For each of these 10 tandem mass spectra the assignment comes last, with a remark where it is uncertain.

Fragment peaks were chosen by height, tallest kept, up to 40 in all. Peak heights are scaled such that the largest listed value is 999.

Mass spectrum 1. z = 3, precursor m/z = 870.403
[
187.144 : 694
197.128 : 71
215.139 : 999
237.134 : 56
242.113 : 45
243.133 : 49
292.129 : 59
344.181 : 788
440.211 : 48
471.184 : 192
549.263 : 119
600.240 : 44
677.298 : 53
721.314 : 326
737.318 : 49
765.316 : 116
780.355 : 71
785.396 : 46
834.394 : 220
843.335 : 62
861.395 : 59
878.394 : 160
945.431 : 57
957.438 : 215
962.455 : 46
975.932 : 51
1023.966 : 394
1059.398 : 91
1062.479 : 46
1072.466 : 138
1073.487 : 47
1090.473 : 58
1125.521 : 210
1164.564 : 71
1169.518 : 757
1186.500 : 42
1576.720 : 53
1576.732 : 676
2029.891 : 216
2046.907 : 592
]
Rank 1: none found
Measured neutral mass: 2608.187 Da

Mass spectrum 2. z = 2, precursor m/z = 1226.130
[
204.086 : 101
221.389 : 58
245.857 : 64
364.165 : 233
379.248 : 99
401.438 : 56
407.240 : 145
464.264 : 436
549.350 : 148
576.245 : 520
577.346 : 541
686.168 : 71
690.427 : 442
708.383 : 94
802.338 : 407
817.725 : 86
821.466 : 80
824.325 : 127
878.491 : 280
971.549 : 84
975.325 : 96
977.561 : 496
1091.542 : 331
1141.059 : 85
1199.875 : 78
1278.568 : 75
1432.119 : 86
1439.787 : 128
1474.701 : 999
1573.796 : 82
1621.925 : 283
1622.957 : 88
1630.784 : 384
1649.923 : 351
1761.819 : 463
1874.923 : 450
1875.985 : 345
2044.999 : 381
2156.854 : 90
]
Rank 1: unassigned
Measured neutral mass: 2450.245 Da

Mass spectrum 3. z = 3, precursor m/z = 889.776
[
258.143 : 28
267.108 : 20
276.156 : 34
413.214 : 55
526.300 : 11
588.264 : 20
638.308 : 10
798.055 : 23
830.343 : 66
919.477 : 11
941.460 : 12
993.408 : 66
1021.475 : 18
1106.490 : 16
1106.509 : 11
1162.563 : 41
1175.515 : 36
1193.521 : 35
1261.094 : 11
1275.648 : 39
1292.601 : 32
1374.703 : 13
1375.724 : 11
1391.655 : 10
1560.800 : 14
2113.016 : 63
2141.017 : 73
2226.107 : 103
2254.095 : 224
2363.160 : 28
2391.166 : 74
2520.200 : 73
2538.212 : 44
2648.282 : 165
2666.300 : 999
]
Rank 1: AELPPDHEHKTLGHWVTISDQEK
Posterior probability: 0.15
Next best: EKEAQEQEFLSLQEEFQK(+57.02)LEK (0.05)
Measured neutral mass: 2666.306 Da
Annotation, taking the likeliest candidate: y2 at 276.156, y8 at 919.477, b22 2+ at 1261.094, y2-H2O at 258.143, y5-H2O at 588.264

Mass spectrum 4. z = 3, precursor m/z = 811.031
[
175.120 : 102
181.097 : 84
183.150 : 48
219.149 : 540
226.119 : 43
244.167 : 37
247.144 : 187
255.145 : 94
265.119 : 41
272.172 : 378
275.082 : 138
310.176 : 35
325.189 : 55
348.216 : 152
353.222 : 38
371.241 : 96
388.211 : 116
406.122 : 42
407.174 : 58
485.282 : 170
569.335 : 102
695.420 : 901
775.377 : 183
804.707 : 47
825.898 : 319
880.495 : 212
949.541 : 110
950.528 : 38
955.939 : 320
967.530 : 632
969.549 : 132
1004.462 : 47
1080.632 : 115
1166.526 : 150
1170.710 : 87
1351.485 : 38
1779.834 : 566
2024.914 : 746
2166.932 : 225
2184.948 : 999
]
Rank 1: VFC(+57.02)NMETGETC(+57.02)ISANPLNVPR, carrying a sodium ion in place of a proton (+21.982 Da) at an undetermined site
Posterior probability: 0.90
Measured neutral mass: 2430.071 Da
Annotation: y1 at 175.120, y2 at 272.172, y3 at 371.241, y4 at 485.282, y6 at 695.420, y6 2+ at 348.216, y8 at 880.495, y9 at 967.530, y14 2+ at 775.377, y15 2+ at 825.898, y16 at 1779.834, y17 2+ at 955.939, y18 at 2024.914, y19 at 2184.948, b2 at 247.144, b3 at 407.174, b11 at 1351.485, y2-NH3 at 255.145, y19-H2O at 2166.932, a2 at 219.149, internal C(+57.02)N at 275.082, internal NPL at 325.189, internal C(+57.02)NM at 406.122

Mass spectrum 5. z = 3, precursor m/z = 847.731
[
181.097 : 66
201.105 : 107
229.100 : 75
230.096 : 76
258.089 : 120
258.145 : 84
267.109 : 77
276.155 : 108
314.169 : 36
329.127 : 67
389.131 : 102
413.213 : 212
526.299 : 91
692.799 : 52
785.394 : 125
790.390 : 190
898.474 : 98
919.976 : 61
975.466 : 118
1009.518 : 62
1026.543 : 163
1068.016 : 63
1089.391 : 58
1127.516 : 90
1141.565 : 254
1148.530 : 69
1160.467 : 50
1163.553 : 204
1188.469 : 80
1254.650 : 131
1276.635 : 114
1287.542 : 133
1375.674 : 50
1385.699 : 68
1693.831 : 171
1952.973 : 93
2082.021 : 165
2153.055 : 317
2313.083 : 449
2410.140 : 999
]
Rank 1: LDC(+57.02)RHENTSSSPIQ(+0.98)YEFSLTR
Posterior probability: 0.15
Next best: LDC(+57.02)RHENTSSSPIQYEFSLTR at M+1 (0.10)
Measured neutral mass: 2540.171 Da
Annotation, taking the likeliest candidate: y10 at 1254.650, y18 at 2153.055, y19 at 2313.083, b11 at 1287.542, b12 2+ at 692.799, y18-H2O 2+ at 1068.016, y19-NH3 2+ at 1148.530, y20-H2O at 2410.140

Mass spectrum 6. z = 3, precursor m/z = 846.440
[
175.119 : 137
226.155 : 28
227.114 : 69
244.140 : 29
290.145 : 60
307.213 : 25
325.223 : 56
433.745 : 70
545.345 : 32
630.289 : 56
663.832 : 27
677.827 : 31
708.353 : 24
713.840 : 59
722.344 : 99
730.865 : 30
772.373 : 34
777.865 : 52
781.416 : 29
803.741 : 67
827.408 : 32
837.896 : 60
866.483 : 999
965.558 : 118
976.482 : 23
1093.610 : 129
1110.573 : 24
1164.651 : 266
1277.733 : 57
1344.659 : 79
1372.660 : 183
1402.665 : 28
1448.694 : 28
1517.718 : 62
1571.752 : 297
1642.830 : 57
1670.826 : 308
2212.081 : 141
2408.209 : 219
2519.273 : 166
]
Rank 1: FEFVPSPGNHFIWYRGKWIR at M+1
Posterior probability: 0.45
Measured neutral mass: 2536.298 Da (M+1 peak)
Annotation: y1 at 175.119, y8 at 1164.651, y9 at 1277.733, y11 2+ at 781.416, b11 2+ at 630.289, b12 at 1372.660, b12-H2O 2+ at 677.827, a12 at 1344.659

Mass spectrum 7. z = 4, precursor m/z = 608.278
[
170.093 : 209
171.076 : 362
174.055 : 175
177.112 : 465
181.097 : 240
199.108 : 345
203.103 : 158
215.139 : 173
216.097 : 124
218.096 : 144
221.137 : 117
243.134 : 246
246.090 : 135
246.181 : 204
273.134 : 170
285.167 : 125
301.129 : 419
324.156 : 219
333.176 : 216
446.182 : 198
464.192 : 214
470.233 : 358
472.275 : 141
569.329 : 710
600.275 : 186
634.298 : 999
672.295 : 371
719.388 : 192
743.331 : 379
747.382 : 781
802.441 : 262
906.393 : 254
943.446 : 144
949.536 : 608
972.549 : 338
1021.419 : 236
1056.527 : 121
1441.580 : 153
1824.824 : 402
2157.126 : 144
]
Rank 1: HYYIGIIETTW(+31.99)DYASDHGEK
Posterior probability: 0.85
Modified residues: dioxidation on W11; Molecular formula: C110H152N26O37; Measured neutral mass: 2429.083 Da
Annotation: y3 at 333.176, y4 at 470.233, y6 at 672.295, y7 at 743.331, y8 at 906.393, y9 at 1021.419, y12 at 1441.580, b2 at 301.129, b3 at 464.192, b5 at 634.298, b6 at 747.382, b3-H2O at 446.182, a2 at 273.134, a6 at 719.388, internal TT at 203.103, internal IE-CO at 215.139, internal IE at 243.134

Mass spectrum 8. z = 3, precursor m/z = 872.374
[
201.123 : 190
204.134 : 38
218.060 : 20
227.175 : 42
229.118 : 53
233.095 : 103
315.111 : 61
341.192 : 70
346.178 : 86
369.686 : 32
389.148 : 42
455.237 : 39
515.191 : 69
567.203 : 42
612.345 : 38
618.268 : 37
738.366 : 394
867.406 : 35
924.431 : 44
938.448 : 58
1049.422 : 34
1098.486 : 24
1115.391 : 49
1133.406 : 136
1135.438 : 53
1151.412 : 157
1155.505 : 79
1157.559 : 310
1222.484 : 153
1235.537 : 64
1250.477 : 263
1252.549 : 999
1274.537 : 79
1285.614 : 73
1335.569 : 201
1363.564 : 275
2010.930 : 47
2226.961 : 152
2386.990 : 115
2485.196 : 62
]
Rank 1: no reliable match
Measured neutral mass: 2614.100 Da

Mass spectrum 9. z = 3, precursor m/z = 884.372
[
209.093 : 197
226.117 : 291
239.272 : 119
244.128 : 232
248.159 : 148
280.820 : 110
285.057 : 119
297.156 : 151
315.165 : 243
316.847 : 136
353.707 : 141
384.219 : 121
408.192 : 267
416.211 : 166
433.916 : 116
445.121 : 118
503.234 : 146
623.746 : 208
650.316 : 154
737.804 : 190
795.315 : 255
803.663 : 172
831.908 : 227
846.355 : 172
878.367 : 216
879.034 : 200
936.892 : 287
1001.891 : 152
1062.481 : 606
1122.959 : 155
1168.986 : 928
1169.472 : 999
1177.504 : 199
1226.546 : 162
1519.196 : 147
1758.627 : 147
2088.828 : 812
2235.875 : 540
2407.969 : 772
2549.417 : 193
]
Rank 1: DKATFGC(+57.02)HDGYSLDGPEEIEC(+57.02)TK + a sodium ion in place of a proton (+21.982 Da) (site open)
Posterior probability: 0.90
Measured neutral mass: 2650.094 Da
Annotation: y2 at 248.159, y3 at 408.192, y5 at 650.316, y8 2+ at 503.234, y9 at 1062.481, y10 at 1177.504, y18 at 2088.828, y19 at 2235.875, y20 2+ at 1168.986, y21 at 2407.969, b2 at 244.128, b3 at 315.165, b4 at 416.211, b13 2+ at 737.804, b14 2+ at 795.315, b17 2+ at 936.892, b2-H2O at 226.117, b3-H2O at 297.156, p-H2O 3+ at 878.367

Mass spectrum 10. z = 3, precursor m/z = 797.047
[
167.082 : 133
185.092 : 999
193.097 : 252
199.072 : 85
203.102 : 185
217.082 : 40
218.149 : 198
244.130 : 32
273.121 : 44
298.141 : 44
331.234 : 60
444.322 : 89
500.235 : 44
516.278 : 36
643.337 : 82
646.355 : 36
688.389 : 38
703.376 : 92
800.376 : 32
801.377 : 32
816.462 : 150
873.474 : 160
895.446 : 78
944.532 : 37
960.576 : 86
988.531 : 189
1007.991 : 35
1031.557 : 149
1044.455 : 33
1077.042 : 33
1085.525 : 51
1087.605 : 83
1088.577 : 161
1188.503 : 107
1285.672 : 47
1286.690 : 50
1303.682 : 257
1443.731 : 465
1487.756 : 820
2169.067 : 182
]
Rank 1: none found
Measured neutral mass: 2388.119 Da

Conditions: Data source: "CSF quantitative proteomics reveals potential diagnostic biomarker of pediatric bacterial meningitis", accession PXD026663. Taxonomy: Homo sapiens. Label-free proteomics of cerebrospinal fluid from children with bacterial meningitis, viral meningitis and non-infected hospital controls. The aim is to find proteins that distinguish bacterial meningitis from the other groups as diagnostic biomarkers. For digestion, trypsin was used. MS instrument: Q Exactive. Fragment m/z values are singly charged equivalents where a charge could be assigned, and as recorded otherwise.